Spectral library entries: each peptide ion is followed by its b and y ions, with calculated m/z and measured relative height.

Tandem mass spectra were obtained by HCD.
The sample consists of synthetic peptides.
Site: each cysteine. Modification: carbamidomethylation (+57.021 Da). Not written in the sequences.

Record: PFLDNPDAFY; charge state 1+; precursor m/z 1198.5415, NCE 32
182.081 ... 70 (y1), 245.128 ... 470 (b2), 358.213 ... 260 (b3), 473.239 ... 1000 (b4), 587.282 ... 360 (b5)
612.266 ... 400 (y5), 684.335 ... 70 (b6), 799.362 ... 200 (b7), 870.399 ... 160 (b8), 1017.468 ... 80 (b9)

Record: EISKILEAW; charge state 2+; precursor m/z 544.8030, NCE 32
205.097 ... 1000 (y1), 243.134 ... 90 (b2), 276.134 ... 360 (y2), 286.176 ... 20 (b5(2+)), 405.177 ... 30 (y3)
458.261 ... 40 (b4), 518.261 ... 20 (y4), 571.345 ... 160 (b5), 684.429 ... 40 (b6), 759.440 ... 30 (y6)
813.472 ... 30 (b7), 846.472 ... 200 (y7), 884.509 ... 50 (b8)

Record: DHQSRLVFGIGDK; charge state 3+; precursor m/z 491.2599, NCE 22
147.113 ... 132 (y1), 253.093 ... 528 (b2), 262.140 ... 19 (y2), 312.646 ... 76 (b5(2+)), 318.671 ... 19 (y6(2+))
319.161 ... 38 (y3), 369.188 ... 170 (b6(2+)), 381.152 ... 76 (b3), 418.722 ... 321 (b7(2+)), 489.267 ... 113 (y5)
492.257 ... 377 (b8(2+)), 520.767 ... 132 (b9(2+)), 546.314 ... 321 (y10(2+)), 577.309 ... 57 (b10(2+)), 605.820 ... 57 (b11(2+))
610.343 ... 1000 (y11(2+)), 636.335 ... 264 (y6), 663.333 ... 321 (b12(2+)), 735.404 ... 19 (y7), 737.369 ... 38 (b6)
836.437 ... 57 (b7)

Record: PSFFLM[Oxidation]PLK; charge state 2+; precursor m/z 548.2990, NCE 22
147.113 ... 150 (y1), 185.092 ... 660 (b2), 332.160 ... 270 (b3), 357.250 ... 420 (y3), 382.722 ... 10 (y6(2+))
456.257 ... 100 (y7(2+)), 479.229 ... 200 (b4), 499.773 ... 20 (y8(2+)), 504.285 ... 260 (y4), 592.313 ... 130 (b5)
617.369 ... 390 (y5), 739.348 ... 290 (b6), 764.438 ... 610 (y6), 911.506 ... 1000 (y7), 949.485 ... 150 (b8)
998.538 ... 700 (y8)

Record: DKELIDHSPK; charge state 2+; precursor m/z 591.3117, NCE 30
244.129 ... 340 (b2), 244.166 ... 560 (y2), 331.198 ... 230 (y3), 373.172 ... 260 (b3), 468.257 ... 400 (y4)
486.256 ... 250 (b4), 533.798 ... 430 (y9(2+)), 583.283 ... 630 (y5), 696.367 ... 440 (y6), 809.452 ... 760 (y7)
938.494 ... 1000 (y8)